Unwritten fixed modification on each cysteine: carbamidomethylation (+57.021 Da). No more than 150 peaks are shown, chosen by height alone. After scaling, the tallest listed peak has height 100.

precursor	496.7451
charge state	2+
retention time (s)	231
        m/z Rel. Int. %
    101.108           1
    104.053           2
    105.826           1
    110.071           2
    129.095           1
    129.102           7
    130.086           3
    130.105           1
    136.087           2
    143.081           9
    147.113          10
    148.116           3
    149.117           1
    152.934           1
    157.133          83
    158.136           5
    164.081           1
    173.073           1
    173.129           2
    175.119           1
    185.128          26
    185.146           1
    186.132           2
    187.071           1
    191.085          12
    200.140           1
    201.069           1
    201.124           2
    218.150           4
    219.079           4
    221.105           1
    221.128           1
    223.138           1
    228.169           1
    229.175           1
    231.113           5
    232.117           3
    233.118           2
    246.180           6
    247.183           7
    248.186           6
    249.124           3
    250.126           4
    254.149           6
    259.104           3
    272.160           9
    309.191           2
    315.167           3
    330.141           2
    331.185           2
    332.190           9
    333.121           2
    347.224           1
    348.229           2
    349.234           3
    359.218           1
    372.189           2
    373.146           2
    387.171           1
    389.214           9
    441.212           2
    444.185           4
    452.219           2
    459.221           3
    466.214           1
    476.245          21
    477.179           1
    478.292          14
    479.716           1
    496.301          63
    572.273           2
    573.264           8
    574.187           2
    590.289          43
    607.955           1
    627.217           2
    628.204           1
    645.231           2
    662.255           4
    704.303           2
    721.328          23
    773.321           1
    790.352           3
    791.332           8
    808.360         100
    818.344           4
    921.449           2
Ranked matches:
1. ALSMNSGNAK 99%
Modified residues: none
Theoretical neutral mass: 991.4757 Da
Matched intensity: 70%
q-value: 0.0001
Measured neutral mass: 991.476 Da
Residues whose order the peaks leave open: none
Labelled peaks:
101.108	immonium K
104.053	immonium M
129.102	y1-H2O
130.086	y1-NH3
130.105	y1-H2O isotope
147.113	y1
148.116	y1 isotope
157.133	a2
158.136	a2 isotope
185.128	b2
186.132	b2 isotope
191.085	internal SM-CO
200.140	y2-H2O
201.069	internal SM-H2O
201.124	y2-NH3
218.150	y2
219.079	internal SM
254.149	b3-H2O
259.104	internal NSG
272.160	b3
315.167	y3-NH3
330.141	internal SGNA
332.190	y3
333.121	internal SMN
372.189	y4-NH3
373.146	internal NSGN
389.214	y4
452.219	y9-H2O++
459.221	y5-NH3
476.245	y5
572.273	y6-H2O
573.264	y6-NH3
590.289	y6
704.303	y7-NH3
721.328	y7
790.352	y8-H2O
791.332	y8-NH3
808.360	y8
921.449	y9

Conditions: Digestion protease: trypsin. Instrument used: Orbitrap Fusion Lumos.